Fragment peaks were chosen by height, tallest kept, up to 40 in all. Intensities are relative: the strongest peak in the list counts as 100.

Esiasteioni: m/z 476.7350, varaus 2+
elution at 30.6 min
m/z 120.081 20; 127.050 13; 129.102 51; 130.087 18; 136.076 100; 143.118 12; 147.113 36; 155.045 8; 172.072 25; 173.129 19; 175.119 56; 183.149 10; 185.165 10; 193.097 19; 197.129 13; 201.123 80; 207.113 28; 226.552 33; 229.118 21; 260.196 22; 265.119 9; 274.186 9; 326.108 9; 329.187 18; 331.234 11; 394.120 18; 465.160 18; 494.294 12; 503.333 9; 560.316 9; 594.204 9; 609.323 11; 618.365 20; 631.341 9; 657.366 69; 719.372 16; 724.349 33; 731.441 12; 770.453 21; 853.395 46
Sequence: VEDDYALK (99%)
Theoretical neutral mass: 951.4549 Da | Residues whose order the peaks leave open: none
Peak annotations:
y1+ +K: 147.113
y2+ +L: 260.196
y3+ +A: 331.234
y4+ +Y: 494.294
y5+ +D: 609.323
y6+ +D: 724.349
y7+ +E: 853.395
b2+ +VE: 229.118
y1-H2O+: 129.102
y1-NH3+: 130.087
a2+: 201.123
internal DDYA: 465.160
Y immonium: 136.076

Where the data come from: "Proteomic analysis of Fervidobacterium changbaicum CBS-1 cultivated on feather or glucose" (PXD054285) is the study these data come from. The sample comes from Fervidobacterium changbaicum. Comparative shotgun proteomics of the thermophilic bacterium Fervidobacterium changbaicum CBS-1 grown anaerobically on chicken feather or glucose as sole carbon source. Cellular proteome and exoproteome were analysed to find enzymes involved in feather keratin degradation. The sample: strain: CBS-1; genome: CP026721. The protease used was trypsin. The mass spectrometer was Orbitrap Exploris 480.